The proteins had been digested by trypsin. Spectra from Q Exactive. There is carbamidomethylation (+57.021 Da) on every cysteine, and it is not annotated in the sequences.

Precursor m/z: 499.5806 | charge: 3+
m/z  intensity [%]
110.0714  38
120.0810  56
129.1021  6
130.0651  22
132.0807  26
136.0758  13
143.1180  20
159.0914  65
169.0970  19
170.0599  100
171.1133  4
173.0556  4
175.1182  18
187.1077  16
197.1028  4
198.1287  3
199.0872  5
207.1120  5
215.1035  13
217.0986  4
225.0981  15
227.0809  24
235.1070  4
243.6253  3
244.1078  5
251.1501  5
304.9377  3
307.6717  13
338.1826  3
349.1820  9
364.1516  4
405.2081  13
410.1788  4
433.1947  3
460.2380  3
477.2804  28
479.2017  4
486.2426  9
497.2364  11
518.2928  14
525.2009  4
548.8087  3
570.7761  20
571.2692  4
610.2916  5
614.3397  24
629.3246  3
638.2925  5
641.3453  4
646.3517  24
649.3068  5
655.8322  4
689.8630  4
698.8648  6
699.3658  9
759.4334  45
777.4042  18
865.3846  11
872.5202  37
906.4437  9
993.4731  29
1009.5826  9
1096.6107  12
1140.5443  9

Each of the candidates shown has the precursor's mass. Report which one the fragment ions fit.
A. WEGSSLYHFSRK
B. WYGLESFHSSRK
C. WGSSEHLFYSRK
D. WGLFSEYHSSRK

Candidate D.

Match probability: 0.99
Fragment annotation: 477.2804 = y4, 614.3397 = y5, 307.6717 = y5^2, 777.4042 = y6, 906.4437 = y7, 993.4731 = y8, 497.2364 = y8^2, 1140.5443 = y9, 570.7761 = y9^2, 655.8322 = y11^2, 244.1078 = b2, 129.1021 = y1-18, 486.2426 = b4-18, 865.3846 = b7-18, 364.1516 = internal FSE, 110.0714 = H immonium, 120.0810 = F immonium, 136.0758 = Y immonium, 159.0914 = W immonium